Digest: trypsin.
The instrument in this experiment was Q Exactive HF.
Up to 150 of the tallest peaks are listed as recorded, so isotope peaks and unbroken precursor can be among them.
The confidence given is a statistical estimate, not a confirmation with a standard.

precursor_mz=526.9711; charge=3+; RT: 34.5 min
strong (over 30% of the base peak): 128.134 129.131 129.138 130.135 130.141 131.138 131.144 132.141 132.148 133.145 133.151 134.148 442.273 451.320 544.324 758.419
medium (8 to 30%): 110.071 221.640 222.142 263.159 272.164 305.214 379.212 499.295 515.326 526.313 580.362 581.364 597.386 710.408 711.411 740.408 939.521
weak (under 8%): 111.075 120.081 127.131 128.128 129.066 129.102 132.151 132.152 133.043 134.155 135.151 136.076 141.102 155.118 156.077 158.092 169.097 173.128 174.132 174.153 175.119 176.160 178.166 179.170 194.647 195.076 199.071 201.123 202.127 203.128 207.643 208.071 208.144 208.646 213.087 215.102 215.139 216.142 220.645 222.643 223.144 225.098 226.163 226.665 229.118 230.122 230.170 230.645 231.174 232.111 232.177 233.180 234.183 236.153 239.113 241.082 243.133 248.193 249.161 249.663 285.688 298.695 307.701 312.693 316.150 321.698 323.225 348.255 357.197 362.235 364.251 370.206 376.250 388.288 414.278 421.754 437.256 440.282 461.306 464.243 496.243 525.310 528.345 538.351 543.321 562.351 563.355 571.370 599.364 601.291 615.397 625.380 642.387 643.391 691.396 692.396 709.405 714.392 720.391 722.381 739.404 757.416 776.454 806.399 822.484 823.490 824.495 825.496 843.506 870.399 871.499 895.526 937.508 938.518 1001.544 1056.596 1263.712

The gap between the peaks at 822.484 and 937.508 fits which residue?
The observed gap, 115.024, agrees with the residue mass of aspartate (D), 115.027.

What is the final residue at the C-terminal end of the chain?
Lysine (K)

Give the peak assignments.
451.320 is y1+, 226.163 is y1++, 580.362 is y2+, 709.405 is y3+, 822.484 is y4+, 937.508 is y5+, 442.273 is b1+, 221.640 is b1++, 543.321 is b2+, 272.164 is b2++, 642.387 is b3+, 321.698 is b3++, 757.416 is b4+, 379.212 is b4++, 562.351 is y2-H2O+, 691.396 is y3-H2O+, 525.310 is b2-H2O+, 263.159 is b2-H2O++, 312.693 is b3-H2O++, 739.404 is b4-H2O+, 370.206 is b4-H2O++, 414.278 is a1+, 515.326 is a2+, 316.150 is internal TVD, 110.071 is imm H, 305.214 is cleaved tag, 127.131 is reporter ion, 128.128 is reporter ion, 128.134 is reporter ion, 129.131 is reporter ion, 129.138 is reporter ion, 130.135 is reporter ion, 130.141 is reporter ion, 131.138 is reporter ion, 131.144 is reporter ion, 132.141 is reporter ion, 132.148 is reporter ion, 132.151 is reporter ion, 132.152 is reporter ion, 133.145 is reporter ion, 133.151 is reporter ion, 134.148 is reporter ion, 134.155 is reporter ion, 135.151 is reporter ion, 111.075 is imm H M+1

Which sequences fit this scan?
[TMTpro]-HTVDIEEK[TMTpro] (confident, 99%)

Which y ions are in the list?
y1, y2, y3, y4 and y5.

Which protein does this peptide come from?
Septin-5 (Septin5, Q9JJM9), residues 91 to 98 (other genes whose proteins hold it: 1).